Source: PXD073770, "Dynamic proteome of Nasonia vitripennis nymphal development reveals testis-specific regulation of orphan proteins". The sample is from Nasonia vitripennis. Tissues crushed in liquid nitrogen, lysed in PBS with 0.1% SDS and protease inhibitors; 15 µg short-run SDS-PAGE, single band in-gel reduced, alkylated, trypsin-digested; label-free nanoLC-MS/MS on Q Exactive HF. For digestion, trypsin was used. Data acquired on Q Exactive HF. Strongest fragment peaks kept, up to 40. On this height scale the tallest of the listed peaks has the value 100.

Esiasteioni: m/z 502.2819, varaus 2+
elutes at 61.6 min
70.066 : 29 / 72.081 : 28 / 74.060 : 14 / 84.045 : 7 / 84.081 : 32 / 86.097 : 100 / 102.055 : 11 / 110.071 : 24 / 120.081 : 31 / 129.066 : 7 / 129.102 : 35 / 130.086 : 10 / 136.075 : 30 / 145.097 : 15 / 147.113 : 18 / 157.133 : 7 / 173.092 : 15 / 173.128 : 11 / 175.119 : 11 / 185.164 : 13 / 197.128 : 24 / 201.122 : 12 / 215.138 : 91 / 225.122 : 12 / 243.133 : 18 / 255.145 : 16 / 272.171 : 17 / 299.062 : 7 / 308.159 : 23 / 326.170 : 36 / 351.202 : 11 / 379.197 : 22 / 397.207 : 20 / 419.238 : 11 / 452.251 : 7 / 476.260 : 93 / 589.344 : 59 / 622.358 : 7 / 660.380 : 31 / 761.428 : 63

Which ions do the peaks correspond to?
70.066 (Imm-P) | 74.060 (Imm-T) | 84.045 (Imm-E-H2O) | 86.097 (Imm-L/I) | 102.055 (a1) | 120.081 (Imm-F) | 145.097 (int. TA-CO) | 173.092 (int. TA) | 175.119 (y1) | 215.138 (a2) | 225.122 (b2-H2O) | 243.133 (b2) | 255.145 (y2-NH3) | 272.171 (y2) | 326.170 (b3-H2O) | 397.207 (b4-H2O) | 419.238 (y3) | 476.260 (y4) | 589.344 (y5) | 660.380 (y6) | 761.428 (y7)

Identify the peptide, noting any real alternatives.
EITALGFPR [confident, 99%]

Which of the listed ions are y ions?
y1, y2, y3, y4, y5, y6 and y7.

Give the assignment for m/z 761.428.
The peak at m/z 761.428 is assigned to y7, which represents the last 7 residues (TALGFPR), charge 1+.